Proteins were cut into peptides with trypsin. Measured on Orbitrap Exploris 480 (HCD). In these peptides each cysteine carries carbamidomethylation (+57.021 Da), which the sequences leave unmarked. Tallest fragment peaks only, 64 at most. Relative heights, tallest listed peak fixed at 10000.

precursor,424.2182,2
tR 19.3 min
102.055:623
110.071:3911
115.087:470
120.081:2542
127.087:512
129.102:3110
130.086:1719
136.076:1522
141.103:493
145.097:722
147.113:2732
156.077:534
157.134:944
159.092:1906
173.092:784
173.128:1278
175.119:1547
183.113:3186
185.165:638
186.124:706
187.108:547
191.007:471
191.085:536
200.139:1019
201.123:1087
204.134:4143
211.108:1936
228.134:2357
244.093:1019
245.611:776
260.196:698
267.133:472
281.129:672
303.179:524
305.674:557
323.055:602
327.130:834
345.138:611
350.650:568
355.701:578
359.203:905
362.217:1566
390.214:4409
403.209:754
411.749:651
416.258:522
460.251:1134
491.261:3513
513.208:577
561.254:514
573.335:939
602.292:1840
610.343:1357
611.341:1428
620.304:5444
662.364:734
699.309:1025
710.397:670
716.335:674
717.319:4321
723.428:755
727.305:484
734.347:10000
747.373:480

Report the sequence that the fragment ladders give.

A neutral mass of 846.422 Da follows from the precursor at m/z 424.2182 with charge 2+.

Stepping through the y ions from the C-terminus, beginning from water plus a proton (19.018):
y1 147.113: +128.095 = K
y2 204.134: +57.021 = G
y3 390.214: +186.080 = W
y4 491.261: +101.047 = T
y5 620.304: +129.043 = E
y6 734.347: +114.043 = N
Remainder from the last y ion to MH+: 113.08 = L/I

Answer: the peptide is LNETWGK, with calculated mass 846.424 Da. These steps cannot tell L from I.

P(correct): 0.99
Assignments: y1 at 147.113, y2 at 204.134, y3 at 390.214, y4 at 491.261, y5 at 620.304, y6 at 734.347, b2 at 228.134, y1-H2O at 129.102, y1-NH3 at 130.086, y2-H2O at 186.124, y2-NH3 at 187.108, y5-H2O at 602.292, y6-H2O at 716.335, y6-NH3 at 717.319, b2-NH3 at 211.108, a2 at 200.139, internal-NE at 244.093, internal-NET-H2O at 327.130, internal-NET at 345.138, imm E at 102.055, imm W at 159.092